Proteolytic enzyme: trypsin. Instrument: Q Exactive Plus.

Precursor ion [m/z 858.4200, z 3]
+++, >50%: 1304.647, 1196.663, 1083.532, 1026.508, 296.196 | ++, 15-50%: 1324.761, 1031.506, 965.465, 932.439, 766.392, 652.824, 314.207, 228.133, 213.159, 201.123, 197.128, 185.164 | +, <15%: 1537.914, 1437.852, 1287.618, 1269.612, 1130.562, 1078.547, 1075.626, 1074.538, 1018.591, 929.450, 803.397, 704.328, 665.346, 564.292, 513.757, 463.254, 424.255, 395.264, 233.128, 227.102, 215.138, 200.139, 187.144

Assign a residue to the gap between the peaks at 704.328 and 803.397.
Here the gap is 99.069, a match for valine (V) with its residue mass of 99.068.

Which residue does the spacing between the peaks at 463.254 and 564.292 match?
Between the peaks lies a gap of 101.038, matching threonine (T), for which the residue mass is 101.048.

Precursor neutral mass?
2572.238 Da, i.e. (m/z − 1.00728) × 3.

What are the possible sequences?
SLMDKEVEVVSSWGPYTTTSGTAK 0.99

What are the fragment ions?
200.139  y2-H2O
201.123  b2
463.254  y5
513.757  y10++
564.292  y6
652.824  b12++
665.346  y7
704.328  b6
766.392  y8
803.397  b7
929.450  y9
932.439  b8
1026.508  y10
1031.506  b9
1083.532  y11
1269.612  y12
1287.618  b12-NH3
1304.647  b12

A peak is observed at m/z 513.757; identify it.
You are looking at y10++ at m/z 513.757, which corresponds to the last 10 residues (PYTTTSGTAK), charge 2+.

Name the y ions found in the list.
y5, y6, y7, y8, y9, y10, y11 and y12.

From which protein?
Calcineurin-like phosphoesterase domain-containing protein (PHATRDRAFT_48680, B7G833), residues 535 to 558.